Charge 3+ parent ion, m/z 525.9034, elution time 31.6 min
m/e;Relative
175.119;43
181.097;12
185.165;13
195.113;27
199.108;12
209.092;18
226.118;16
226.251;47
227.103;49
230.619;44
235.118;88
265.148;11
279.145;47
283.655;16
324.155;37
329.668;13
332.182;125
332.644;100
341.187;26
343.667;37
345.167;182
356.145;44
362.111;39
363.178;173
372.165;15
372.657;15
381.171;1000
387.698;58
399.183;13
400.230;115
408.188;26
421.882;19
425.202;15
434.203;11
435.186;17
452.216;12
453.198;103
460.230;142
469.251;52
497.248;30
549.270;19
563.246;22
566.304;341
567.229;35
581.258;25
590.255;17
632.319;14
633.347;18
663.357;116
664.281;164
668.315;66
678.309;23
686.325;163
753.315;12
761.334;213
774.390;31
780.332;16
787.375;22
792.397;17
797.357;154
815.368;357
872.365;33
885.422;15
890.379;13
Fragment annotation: y(1) = 175.12; y(3) = 400.23; y(4) = 567.23; y(5) = 664.28; y(5)^2 = 332.64; y(6) = 761.33; y(6)^2 = 381.17; y(7) = 890.38; b(2) = 235.12; b(3) = 363.18; b(4) = 460.23; b(4)^2 = 230.62; b(5)^2 = 279.15; b(6) = 686.33; b(6)^2 = 343.67; b(7) = 815.37; b(7)^2 = 408.19; y(4)-98 = 469.25; y(5)-98 = 566.30; y(5)-98^2 = 283.66; y(6)-98 = 663.36; y(6)-98^2 = 332.18; y(6)-18^2 = 372.17; y(6)-17^2 = 372.66; y(7)-98 = 792.40; y(7)-18 = 872.37; b(3)-18 = 345.17; b(6)-18 = 668.32; b(7)-18 = 797.36; b(7)-18^2 = 399.18; a(7) = 787.38; internal PP = 195.11; internal PE-28 = 199.11; internal PE-18 = 209.09; internal PQ = 226.12; internal PE = 227.10; internal PPE = 324.16; internal PEE = 356.15; internal PPS[Phospho] = 362.11; internal QPPE = 452.22; internal PPEE = 453.20; internal PQPPE = 549.27; internal PQPPEE = 678.31
Top hit: HPQPPEEPPS[Phospho]PQR
Confidence: high, 99%
PTMs: phosphorylation on S10
Backbone bonds with an ion: 10 of 12
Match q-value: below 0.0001
Precursor neutral mass: 1574.688 Da
Stretches of unproven order: H1-P2, P11-Q12

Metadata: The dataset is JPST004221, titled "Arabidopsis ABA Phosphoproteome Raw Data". The sample was obtained from Arabidopsis thaliana. Sample conditions: strain: Col-0; genotype: wild type; material: root; treatment: abscisic acid (ABA); dose: 50 µM; time: 0 min; extract: phosphopeptide enrichment (HAMMOC). Protein digestion was performed with trypsin. MS/MS on Q Exactive, fragmentation by HCD.